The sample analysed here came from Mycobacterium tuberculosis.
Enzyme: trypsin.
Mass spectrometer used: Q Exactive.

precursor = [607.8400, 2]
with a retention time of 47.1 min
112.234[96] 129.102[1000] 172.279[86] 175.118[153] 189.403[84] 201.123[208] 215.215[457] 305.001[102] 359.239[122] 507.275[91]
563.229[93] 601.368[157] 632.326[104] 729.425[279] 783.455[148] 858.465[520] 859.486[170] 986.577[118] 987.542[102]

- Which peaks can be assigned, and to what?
  y1 175.12, a2 201.12, y3 359.24, y5 601.37, y6 729.43, y7 858.47, y8 986.58

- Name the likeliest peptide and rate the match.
  1. DLKEQLEALR: very strong

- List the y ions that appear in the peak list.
  y1, y3, y5, y6, y7 and y8.

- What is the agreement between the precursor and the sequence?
  The mass error is -1.0 ppm, as the calculated m/z is 607.8406.

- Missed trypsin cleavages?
  The peptide has 1, after K3.